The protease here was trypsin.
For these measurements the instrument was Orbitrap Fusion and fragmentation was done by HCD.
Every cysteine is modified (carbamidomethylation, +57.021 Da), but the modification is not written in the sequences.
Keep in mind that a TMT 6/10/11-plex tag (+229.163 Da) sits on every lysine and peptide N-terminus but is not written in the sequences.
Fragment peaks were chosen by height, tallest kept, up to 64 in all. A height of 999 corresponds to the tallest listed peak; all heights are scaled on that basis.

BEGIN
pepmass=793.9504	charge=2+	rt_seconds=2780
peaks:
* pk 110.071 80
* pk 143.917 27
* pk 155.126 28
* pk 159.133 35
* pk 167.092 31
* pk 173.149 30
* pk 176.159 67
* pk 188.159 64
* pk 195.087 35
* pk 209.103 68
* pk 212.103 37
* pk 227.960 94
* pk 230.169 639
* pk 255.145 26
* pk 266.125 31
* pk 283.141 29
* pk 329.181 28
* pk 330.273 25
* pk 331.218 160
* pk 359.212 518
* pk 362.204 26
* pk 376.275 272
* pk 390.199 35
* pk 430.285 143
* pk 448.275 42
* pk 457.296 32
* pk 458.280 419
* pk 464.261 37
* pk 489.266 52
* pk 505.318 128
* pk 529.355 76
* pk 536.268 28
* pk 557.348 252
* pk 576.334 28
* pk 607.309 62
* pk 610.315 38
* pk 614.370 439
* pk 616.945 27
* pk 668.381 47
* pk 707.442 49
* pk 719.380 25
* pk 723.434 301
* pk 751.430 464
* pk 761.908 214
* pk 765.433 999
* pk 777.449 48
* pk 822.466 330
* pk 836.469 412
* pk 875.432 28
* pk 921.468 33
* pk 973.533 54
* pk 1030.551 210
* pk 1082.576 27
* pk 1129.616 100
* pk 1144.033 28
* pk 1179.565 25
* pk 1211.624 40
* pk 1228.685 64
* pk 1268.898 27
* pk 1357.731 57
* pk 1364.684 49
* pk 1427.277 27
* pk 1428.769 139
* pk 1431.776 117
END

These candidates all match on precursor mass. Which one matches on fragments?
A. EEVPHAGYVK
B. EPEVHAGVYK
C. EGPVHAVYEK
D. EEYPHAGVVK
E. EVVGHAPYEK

Option E, EVVGHAPYEK.

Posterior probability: 99%
Peak identities: 765.43 is y4+, 230.17 is tag ion, 359.21 is b1+, 751.43 is b5+, 614.37 is b4+, 458.28 is b2+, 836.47 is y5+, 822.47 is b6+, 723.43 is a5+, 376.28 is y1+, 557.35 is b3+, 1030.55 is y7+, 331.22 is a1+, 430.29 is a2+, 505.32 is y2+, 1129.62 is y8+, 110.07 is immonium H, 529.36 is a3+, 209.10 is internal-HA, 1228.69 is y9+, 973.53 is y6+, 668.38 is y3+, 1211.62 is b9+, 195.09 is internal-GH, 167.09 is internal-GH-CO, 266.13 is internal-GHA, 1082.58 is b8+